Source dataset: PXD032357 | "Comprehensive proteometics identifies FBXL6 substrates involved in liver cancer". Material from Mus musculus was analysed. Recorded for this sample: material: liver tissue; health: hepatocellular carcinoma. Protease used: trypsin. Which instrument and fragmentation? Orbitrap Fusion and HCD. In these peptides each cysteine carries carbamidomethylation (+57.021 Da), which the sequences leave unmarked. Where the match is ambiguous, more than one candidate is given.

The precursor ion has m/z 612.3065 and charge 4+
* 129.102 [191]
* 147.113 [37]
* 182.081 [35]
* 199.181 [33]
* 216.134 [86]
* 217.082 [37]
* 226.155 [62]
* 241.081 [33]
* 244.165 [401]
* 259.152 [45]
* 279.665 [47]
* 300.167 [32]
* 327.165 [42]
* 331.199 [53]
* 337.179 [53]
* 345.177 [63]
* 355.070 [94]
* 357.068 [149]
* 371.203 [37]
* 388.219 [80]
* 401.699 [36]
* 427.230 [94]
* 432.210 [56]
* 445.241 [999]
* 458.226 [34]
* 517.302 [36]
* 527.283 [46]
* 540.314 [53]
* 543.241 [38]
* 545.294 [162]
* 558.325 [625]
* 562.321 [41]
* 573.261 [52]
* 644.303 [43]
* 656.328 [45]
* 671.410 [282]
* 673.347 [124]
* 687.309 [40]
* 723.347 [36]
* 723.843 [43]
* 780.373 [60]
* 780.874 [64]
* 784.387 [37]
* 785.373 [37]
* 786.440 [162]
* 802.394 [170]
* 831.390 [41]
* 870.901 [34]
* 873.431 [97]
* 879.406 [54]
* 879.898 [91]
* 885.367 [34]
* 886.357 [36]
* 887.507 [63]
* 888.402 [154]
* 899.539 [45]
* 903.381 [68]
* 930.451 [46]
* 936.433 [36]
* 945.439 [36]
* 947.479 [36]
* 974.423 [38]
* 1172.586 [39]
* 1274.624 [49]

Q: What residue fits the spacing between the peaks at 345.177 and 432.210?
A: Between the peaks lies a gap of 87.033, matching serine (S), for which the residue mass is 87.032.

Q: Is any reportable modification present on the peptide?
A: Yes. Present: a diglycine remnant of ubiquitin on K10.

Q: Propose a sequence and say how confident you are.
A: SKESLQEAGK[GG]SDANTDLIGGSPK (99%)

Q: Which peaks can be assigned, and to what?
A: 147.113 = y1; 244.165 = y2; 331.199 = y3; 388.219 = y4; 445.241 = y5; 558.325 = y6; 279.665 = y6++; 671.410 = y7; 786.440 = y8; 1274.624 = y13; 216.134 = b2; 345.177 = b3; 432.210 = b4; 545.294 = b5; 673.347 = b6; 337.179 = b6++; 802.394 = b7; 401.699 = b7++; 873.431 = b8; 930.451 = b9; 1172.586 = b10; 723.347 = b13++; 780.373 = b14++; 888.402 = b16++; 129.102 = y1-H2O; 226.155 = y2-H2O; 427.230 = y5-H2O; 540.314 = y6-H2O; 327.165 = b3-H2O; 527.283 = b5-H2O; 656.328 = b6-NH3; 784.387 = b7-H2O; 785.373 = b7-NH3; 879.406 = b16-H2O++; 879.898 = b16-NH3++; 936.433 = b17-NH3++; 517.302 = a5; 217.082 = internal-ES; 300.167 = internal-GK[GG]; 371.203 = internal-AGK[GG]; 458.226 = internal-ESLQ; 723.843 = b13++ isotope; 780.874 = b14++ isotope